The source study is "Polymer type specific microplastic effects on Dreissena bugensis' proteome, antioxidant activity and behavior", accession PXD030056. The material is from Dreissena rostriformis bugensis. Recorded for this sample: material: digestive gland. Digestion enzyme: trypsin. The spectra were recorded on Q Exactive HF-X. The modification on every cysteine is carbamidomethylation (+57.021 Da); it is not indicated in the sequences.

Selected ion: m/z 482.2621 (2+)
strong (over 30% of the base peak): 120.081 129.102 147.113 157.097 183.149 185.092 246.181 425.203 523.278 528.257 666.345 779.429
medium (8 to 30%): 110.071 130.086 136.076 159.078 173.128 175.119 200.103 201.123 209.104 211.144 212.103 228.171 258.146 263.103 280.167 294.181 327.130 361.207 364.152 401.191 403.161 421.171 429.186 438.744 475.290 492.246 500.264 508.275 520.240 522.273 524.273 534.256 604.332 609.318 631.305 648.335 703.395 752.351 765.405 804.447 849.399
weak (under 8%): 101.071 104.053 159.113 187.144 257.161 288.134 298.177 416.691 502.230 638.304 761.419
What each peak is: 666.35 y6 | 157.10 a2 | 246.18 y2 | 185.09 b2 | 147.11 y1 | 129.10 y1-H2O | 183.15 internal PI-CO | 779.43 y7 | 120.08 imm. F | 421.17 internal GTFD | 130.09 y1-NH3 | 211.14 internal PI | 648.34 y6-H2O | 631.31 internal PIGTFD | 438.74 y8(2+) | 609.32 y5 | 280.17 b3-H2O | 361.21 y3 | 364.15 internal TFD | 159.08 internal GT | 508.28 y4 | 228.17 y2-H2O | 263.10 internal FD | 298.18 b3 | 761.42 y7-H2O
Leading candidate: SPIGTFDVK - 0.99
PTMs: none | Monoisotopic mass: 962.5073 Da | Mass error: +2.4 ppm | Explained intensity: 58% | Backbone bonds with an ion: 8 of 8 | Source protein: Beta-hexosaminidase (DPMN_038219, A0A9D4MGN2) | Location: 515-523 | Precursor neutral mass: 962.510 Da | Peptide ends: one end was not made by the enzyme